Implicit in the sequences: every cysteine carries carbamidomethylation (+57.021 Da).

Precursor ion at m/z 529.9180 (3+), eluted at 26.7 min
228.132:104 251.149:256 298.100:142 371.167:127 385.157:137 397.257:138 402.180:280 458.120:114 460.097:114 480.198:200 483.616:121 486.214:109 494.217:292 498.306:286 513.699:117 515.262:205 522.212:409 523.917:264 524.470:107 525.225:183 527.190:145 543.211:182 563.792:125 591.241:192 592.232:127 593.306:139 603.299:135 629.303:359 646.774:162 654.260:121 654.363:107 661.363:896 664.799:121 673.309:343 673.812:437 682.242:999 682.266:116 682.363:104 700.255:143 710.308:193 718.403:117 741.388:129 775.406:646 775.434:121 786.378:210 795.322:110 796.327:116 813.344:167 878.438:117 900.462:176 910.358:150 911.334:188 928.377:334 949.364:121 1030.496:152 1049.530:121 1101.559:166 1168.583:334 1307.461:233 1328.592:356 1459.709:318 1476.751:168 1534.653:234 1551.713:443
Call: ELCHCLNYTHLK
Assignment confidence: 0.99
Competing matches: nothing close
Chemical formula: C68H106N20O20S2
Calculated monoisotopic mass: 1586.7334 Da
Precursor error: -0.8 ppm
Cleavages seen: 7 of 11
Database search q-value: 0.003
Observed mass: 1586.732 Da
Peak annotations:
b3-H2O+	385.157
y3+	397.257
int. YTH	402.180
y4+	498.306
int. YTHL	515.262
b4-H2O+	522.212
prec-H2O+++	523.917
int. HCLN	525.225
y9++	593.306
y5+	661.363
y10-NH3++	664.799
y10++	673.309
y10++ iso1	673.812
b5-H2O+	682.242
b5+	700.255
y6+	775.406
b6-H2O+	795.322
b6+	813.344
b7-NH3+	910.358
y8-H2O+	1030.496
y10-NH3+	1328.592

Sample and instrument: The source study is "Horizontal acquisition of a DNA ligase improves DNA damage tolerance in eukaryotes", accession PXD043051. Taxonomy: Adineta vaga. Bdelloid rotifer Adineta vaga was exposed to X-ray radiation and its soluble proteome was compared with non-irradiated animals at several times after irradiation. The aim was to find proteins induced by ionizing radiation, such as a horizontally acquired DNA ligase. Sample details: material: whole animal soluble protein extract. The digesting enzyme was trypsin. Note that the instrument was timsTOF Pro.